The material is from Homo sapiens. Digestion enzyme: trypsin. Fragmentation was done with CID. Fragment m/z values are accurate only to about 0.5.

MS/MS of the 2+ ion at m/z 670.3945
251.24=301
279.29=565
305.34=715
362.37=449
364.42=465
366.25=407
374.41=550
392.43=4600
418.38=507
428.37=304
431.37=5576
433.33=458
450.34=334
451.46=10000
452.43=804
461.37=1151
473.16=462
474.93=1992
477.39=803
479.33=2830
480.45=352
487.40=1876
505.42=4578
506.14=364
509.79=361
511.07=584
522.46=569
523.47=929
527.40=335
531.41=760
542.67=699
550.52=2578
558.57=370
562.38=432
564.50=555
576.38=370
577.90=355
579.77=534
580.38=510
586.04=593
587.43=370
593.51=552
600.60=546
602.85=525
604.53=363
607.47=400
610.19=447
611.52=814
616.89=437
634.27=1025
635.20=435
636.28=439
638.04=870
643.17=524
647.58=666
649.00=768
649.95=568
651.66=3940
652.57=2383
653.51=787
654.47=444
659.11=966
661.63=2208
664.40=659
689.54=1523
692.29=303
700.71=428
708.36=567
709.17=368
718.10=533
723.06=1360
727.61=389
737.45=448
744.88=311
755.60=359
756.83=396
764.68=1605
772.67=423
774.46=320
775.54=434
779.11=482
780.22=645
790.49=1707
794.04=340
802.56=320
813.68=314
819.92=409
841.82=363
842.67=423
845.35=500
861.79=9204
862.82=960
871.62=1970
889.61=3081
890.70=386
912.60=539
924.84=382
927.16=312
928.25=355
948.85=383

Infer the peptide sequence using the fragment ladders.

Precursor m/z = 670.3945, charge = 2+, neutral mass = 1338.774 Da.

y-ion ladder, read starting at the C-terminus, from H2O plus a proton (19.018):
y1 451.46: +432.44 = K(+304.21)
y2 550.52: +99.06 = V
y3 651.66: +101.14 = T
y4 764.68: +113.02 = L/I
y5 861.79: +97.11 = P
Last y ion to MH+: 477.99 = a gap (residues unknown)

b series, N-terminal end first, starting from the mass of a proton (1.007):
b2 279.29: +278.28 = perhaps D + Y, or F + M, or M + M(+15.99) (order unknown)
b3 392.43: +113.14 = L/I
b4 479.33: +86.90 = S
b5 576.38: +97.05 = P
b6 689.54: +113.16 = L/I
b7 790.49: +100.95 = T
b8 889.61: +99.12 = V
Going from the last b ion to the whole peptide (MH+ minus water): 432.16 = K(+304.21)

So far the sequence reads <gap 278.28>LSPLTVK(tmtpro), with masses in place of the unread parts. Each L may be isoleucine.

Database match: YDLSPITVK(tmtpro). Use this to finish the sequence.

- YD: calculated 278.090, observed 278.28
Whole peptide: calculated 1338.772 Da, measured 1338.774.

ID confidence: almost certain
Labelled peaks:
251.24 → a2
279.29 → b2
364.42 → a3
392.43 → b3
431.37 → y5^2
451.46 → y1
452.43 → y1 iso1
461.37 → b4-H2O
474.93 → y6^2
479.33 → b4
480.45 → b4 iso1
550.52 → y2
576.38 → b5
651.66 → y3
661.63 → precursor-H2O^2
689.54 → b6
764.68 → y4
790.49 → b7
861.79 → y5
862.82 → y5 iso1
871.62 → b8-H2O
889.61 → b8
890.70 → b8 iso1